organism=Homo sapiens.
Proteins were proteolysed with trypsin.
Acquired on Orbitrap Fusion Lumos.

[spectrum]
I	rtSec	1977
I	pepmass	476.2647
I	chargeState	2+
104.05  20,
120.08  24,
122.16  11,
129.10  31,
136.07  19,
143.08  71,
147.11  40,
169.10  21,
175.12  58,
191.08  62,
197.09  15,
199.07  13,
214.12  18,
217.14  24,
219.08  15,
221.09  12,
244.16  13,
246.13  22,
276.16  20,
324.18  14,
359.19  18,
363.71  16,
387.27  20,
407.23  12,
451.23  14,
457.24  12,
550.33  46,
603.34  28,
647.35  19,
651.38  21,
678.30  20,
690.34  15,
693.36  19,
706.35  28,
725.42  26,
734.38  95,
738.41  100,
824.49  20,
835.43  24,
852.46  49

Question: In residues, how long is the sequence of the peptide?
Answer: Number of residues: 8.

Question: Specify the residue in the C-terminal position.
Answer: Arginine (R).

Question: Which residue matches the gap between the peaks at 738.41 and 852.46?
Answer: The gap comes to 114.05. The residue that fits is asparagine (N), residue mass 114.04.

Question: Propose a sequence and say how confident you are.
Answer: VNSTYLVR (0.99)

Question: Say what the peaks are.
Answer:
Imm-Y: 136.07
y1: 175.12
b2-NH3: 197.09
b2: 214.12
y3: 387.27
y4: 550.33
y5: 651.38
y6: 738.41
y7-NH3: 835.43
y7: 852.46

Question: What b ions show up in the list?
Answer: b2.

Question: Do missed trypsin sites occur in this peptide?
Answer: None were missed.

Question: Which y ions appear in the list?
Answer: y1, y3, y4, y5, y6 and y7.

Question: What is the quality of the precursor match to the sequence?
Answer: Theoretical m/z = 476.2665, thus error = -3.9 ppm.